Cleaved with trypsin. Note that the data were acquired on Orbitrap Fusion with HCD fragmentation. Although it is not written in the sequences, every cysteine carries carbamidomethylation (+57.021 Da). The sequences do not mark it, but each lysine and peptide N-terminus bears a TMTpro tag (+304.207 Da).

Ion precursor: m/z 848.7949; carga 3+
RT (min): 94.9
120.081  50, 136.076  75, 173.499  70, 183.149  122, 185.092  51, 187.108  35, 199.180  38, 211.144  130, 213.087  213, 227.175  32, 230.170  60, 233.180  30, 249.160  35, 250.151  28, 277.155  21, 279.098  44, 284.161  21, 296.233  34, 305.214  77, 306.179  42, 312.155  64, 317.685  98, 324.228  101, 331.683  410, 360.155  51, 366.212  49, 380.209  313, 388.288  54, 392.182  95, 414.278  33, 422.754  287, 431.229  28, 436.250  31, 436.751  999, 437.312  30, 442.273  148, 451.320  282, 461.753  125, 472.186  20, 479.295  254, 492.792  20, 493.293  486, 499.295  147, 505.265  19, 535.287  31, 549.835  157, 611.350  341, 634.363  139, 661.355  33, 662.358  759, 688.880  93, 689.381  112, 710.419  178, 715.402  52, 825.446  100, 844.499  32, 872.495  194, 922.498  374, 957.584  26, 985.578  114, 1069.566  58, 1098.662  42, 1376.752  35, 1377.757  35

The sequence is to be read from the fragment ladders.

The precursor at m/z 848.7949, charge 3+, has a neutral mass of 2543.363 Da.

y series, C-terminal residue first, counted from water plus a proton (19.018):
y1 451.320: +432.302 = K(+304.21)
y2 611.350: +160.030 = C(+57.02)
y3 710.419: +99.069 = V
y4 825.446: +115.027 = D
y5 922.498: +97.052 = P
y6 1069.566: +147.068 = F
Intact peptide (MH+) less the final y ion: 1474.80 = a stretch of undetermined residues

Take a proton (1.007) as the start and read the b series from the N-terminus:
b1 442.273: +441.266 = H with the terminal +304.21
b2 499.295: +57.022 = G
b3 662.358: +163.063 = Y
b5 872.495: +210.137 = maybe L/I + P; order not shown
b6 985.578: +113.083 = L/I
b7 1098.662: +113.084 = L/I
b9 1376.752: +278.090 = maybe D + Y, or F + M, or M + M(+15.99); order not shown

The complement of y 1069.566 lies 99.06 from b 1376.752: V

The steps fix HGY{210.137}LL{278.090}VFPDVCK, where a mass stands for residues that they leave open. Leu and Ile weigh the same, so both are written L.

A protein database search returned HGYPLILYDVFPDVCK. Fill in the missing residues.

PL accounts for the 210.137 gap (calc. 210.137).
YD accounts for the 278.090 gap (calc. 278.090).
The whole peptide comes to 2543.374 Da, against 2543.363 measured.

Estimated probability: 99%
Peak labels: F immonium (120.081), Y immonium (136.076), internal-PL-CO (183.149), internal-PD-CO (185.092), internal-LI-CO (199.180), internal-PL (211.144), internal-PD (213.087), internal-LI (227.175), internal-LY-CO (249.160), b2^2 (250.151), internal-LY (277.155), internal-YD (279.098), tag ion (305.214), y2^2 (306.179), internal-PDV (312.155), internal-PLI (324.228), b3^2 (331.683), internal-FPD (360.155), b4^2 (380.209), internal-LYD (392.182), a1 (414.278), internal-GYPL (431.229), b5^2 (436.751), internal-PLIL (437.312), b1 (442.273), y1 (451.320), y5^2 (461.753), internal-PDVC (472.186), b6^2 (493.293), b2 (499.295), internal-ILYD (505.265), y6^2 (535.287), b7^2 (549.835), y2 (611.350), a3 (634.363), b3 (662.358), b9^2 (688.880), b9^2 isotope (689.381), y3 (710.419), internal-PLILYD (715.402), y4 (825.446), a5 (844.499), b5 (872.495), y5 (922.498), a6 (957.584), b6 (985.578), y6 (1069.566), b7 (1098.662), b9 (1376.752), b9 isotope (1377.757)